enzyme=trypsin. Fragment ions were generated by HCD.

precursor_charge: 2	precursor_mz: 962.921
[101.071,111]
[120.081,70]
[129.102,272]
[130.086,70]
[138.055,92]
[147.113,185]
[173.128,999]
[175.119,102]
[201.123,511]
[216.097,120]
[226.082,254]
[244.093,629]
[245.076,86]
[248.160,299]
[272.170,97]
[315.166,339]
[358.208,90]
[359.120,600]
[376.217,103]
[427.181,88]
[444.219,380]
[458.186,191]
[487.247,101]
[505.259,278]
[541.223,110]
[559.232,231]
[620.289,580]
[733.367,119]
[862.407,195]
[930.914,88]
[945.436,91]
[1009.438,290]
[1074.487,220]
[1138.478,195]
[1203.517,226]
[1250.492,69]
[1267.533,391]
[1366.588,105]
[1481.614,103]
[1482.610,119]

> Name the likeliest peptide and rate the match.
TVNEDVEEM[Oxidation]EIDEQTK (0.99)

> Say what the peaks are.
ion	m/z
Imm-Q	101.071
y(1)-18	129.102
y(1)-17	130.086
y(1)	147.113
a(2)	173.128
b(2)	201.123
int NE-28	216.097
int NE-18	226.082
int NE	244.093
int ED	245.076
y(2)	248.160
b(3)	315.166
y(3)-18	358.208
int NED	359.120
y(3)	376.217
b(4)-17	427.181
int VNED	458.186
y(4)-18	487.247
y(4)	505.259
b(5)-18	541.223
b(5)	559.232
y(5)	620.289
y(6)	733.367
y(7)	862.407
p-64(2+)	930.914
y(8)	1009.438
y(9)-64	1074.487
y(9)	1138.478
y(10)-17	1250.492
y(10)	1267.533
y(11)	1366.588
y(12)	1481.614
y(12) iso1	1482.610

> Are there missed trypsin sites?
Zero missed sites.

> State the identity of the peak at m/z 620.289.
Assignment for m/z 620.289: y(5), i.e. the last 5 residues (DEQTK), charge 1+.

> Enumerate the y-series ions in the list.
y1, y2, y3, y4, y5, y6, y7, y8, y9, y10, y11 and y12.

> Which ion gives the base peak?
Peak m/z 173.128 -> a(2): the first 2 residues (TV), charge 1+, minus CO.